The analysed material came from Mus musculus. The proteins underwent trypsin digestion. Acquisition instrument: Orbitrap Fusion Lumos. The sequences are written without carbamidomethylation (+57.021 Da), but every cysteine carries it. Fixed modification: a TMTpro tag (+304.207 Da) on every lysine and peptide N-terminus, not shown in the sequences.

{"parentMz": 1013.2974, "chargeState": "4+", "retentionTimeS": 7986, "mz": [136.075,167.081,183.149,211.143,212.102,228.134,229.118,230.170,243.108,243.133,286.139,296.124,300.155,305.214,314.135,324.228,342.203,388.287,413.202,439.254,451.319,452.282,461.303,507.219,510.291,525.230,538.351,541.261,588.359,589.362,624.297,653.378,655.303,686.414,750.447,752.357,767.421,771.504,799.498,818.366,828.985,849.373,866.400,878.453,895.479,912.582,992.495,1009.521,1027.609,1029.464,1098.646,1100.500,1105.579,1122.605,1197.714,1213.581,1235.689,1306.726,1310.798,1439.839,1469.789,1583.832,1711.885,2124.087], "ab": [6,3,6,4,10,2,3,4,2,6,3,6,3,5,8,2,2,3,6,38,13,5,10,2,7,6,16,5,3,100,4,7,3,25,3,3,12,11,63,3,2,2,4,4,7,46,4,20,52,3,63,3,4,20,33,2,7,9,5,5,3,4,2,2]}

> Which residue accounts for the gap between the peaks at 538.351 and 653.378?
The residue matching the gap of 115.027 is aspartate (D), residue mass 115.027.

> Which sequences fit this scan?
GVQPLLDAVLEYLPNPSEVQNYAILNQNDSK - 0.99

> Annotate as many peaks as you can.
136.08 → imm. Y
183.15 → int(PL-CO)
211.14 → int(PL)
212.10 → int(PN)
228.13 → int(VQ)
229.12 → int(LD)
243.11 → int(QN)
243.13 → int(LE)
286.14 → int(DAV)
296.12 → int(PSE-H2O)
300.16 → int(LDA)
305.21 → cleaved tag
314.14 → int(PSE)
324.23 → int(PLL)
342.20 → int(LLD)
413.20 → int(PSEV)
439.25 → int(PLLD)
451.32 → y1
461.30 → b2
510.29 → int(PLLDA)
525.23 → int(PNPSE)
538.35 → y2
541.26 → int(PSEVQ)
589.36 → b3
624.30 → int(PNPSEV)
653.38 → y3
655.30 → int(PSEVQN)
686.41 → b4
767.42 → y4
771.50 → a5
799.50 → b5
878.45 → y5-NH3
895.48 → y5
912.58 → b6
992.50 → y6-NH3
1009.52 → y6
1027.61 → b7
1098.65 → b8
1105.58 → y7-NH3
1122.61 → y7
1197.71 → b9
1235.69 → y8
1306.73 → y9
1310.80 → b10
1439.84 → b11
1469.79 → y10
1583.83 → y11
1711.89 → y12
2124.09 → y16

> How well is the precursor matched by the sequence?
The m/z should be 1013.2974 in theory, so the error is 0.0 ppm.

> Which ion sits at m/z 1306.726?
At m/z 1306.726: y9, corresponding to the last 9 residues (AILNQNDSK), charge 1+.